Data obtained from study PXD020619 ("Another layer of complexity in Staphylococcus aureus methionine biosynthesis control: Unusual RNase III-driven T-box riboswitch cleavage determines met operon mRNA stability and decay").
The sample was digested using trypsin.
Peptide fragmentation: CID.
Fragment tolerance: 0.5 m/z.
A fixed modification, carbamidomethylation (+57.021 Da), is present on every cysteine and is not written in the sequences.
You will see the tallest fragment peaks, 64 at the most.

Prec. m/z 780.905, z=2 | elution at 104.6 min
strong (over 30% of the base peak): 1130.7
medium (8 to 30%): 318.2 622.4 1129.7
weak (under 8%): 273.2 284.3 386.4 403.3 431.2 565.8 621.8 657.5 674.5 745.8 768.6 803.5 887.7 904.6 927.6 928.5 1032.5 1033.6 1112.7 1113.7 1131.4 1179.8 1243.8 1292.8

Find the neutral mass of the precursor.
Applying (m/z − 1.00728) × 2 yields 1559.795 Da.

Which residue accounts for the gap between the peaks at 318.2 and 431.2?
The gap equals 113.0 and corresponds to leucine or isoleucine (L/I), which has a residue mass of 113.1.

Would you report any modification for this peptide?
Yep: a heavy SILAC label on K13.

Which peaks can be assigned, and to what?
y5 (674.5), y7 +TE (904.6), y8 +E (1033.6), y9 +P (1130.7), y9(2+) (565.8), y10 +L (1243.8), y10(2+) (622.4), b3 +FGI (318.2), b4 +L (431.2), b11 (1292.8), y9-H2O (1112.7), a4 (403.3), y9-H2O M+1 (1113.7)

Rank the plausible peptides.
FGILPETEYEINK(+8.01)
Assignment confidence: high

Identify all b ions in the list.
b3, b4 and b11.

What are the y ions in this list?
y5, y7, y8, y9 and y10.